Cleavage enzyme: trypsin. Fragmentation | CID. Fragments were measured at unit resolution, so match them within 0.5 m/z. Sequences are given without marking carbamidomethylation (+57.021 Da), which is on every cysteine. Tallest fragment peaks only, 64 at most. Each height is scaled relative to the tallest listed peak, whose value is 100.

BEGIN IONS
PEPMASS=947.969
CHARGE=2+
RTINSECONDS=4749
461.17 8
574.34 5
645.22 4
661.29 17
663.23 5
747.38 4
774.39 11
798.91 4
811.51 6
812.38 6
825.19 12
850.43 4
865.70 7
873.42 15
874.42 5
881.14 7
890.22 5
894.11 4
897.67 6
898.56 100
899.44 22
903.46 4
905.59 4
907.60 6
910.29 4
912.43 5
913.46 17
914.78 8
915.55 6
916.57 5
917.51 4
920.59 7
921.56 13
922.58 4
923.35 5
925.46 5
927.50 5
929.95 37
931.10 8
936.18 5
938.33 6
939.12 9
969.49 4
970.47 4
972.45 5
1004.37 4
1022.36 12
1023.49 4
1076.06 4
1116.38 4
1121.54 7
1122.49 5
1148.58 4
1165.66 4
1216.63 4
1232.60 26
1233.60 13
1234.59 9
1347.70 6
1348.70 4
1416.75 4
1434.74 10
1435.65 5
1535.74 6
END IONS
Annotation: 574.34 is y5 | 661.29 is y6 +S | 774.39 is y7 +L | 873.42 is y8 +V | 972.45 is y9 +V | 1232.60 is y11 +PY | 1347.70 is y12 +D | 1434.74 is y13 +S | 1535.74 is y14 +T | 825.19 is y15++ +L | 663.23 is b6 | 923.35 is b8 +PY | 1022.36 is b9 +V | 1121.54 is b10 +V | 1234.59 is b11 +L | 645.22 is b6-H2O | 1004.37 is b9-H2O | 1216.63 is b11-H2O | 939.12 is p-H2O++ | 874.42 is y8 isotope | 1023.49 is b9 isotope | 1122.49 is b10 isotope | 1233.60 is y11 isotope | 1348.70 is y12 isotope | 1435.65 is y13 isotope
Top candidate: DMLTSDPYVVLSLGEQK
P(correct): 0.90
Chemical formula: C83H135N19O29S | Monoisotopic mass: 1893.9394 Da | Intensity explained: 36% | Cleavages seen: 10 of 16 | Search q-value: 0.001 | Stretches of unproven order: D1-M2, P7-Y8, L13-K17